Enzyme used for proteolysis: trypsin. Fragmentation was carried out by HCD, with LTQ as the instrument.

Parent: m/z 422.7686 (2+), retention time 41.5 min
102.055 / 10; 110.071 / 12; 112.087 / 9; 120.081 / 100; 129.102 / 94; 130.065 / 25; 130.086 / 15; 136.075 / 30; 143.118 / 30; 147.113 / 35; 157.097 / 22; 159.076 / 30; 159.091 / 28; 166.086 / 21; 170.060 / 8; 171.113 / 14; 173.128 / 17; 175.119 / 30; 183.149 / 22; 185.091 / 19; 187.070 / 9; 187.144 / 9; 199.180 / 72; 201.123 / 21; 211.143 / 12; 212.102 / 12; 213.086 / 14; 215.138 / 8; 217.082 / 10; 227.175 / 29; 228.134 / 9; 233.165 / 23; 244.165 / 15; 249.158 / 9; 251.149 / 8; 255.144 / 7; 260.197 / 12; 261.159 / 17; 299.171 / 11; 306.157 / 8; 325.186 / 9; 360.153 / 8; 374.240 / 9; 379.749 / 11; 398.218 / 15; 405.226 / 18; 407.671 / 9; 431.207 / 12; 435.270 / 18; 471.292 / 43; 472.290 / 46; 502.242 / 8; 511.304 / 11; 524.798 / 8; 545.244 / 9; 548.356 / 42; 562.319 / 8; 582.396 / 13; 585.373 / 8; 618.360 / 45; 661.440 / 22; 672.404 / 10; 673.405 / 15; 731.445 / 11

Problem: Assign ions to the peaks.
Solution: 147.113 = y1 +K, 260.197 = y2 +L, 618.360 = y5 +FPN, 731.445 = y6 +L, 227.175 = b2 +LL, 374.240 = b3 +F, 471.292 = b4 +P, 129.102 = y1-H2O, 130.086 = y1-NH3, 199.180 = a2, 325.186 = PNL internal, 120.081 = imm(F)

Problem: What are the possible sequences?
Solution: LLFPNLK (prob. 99%)

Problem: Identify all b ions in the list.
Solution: b2, b3 and b4.

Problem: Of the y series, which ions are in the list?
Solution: y1, y2, y5 and y6.

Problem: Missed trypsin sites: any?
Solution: Missed sites: 0.

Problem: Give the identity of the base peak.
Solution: Assignment for m/z 120.081: imm(F), i.e. the immonium ion of phenylalanine.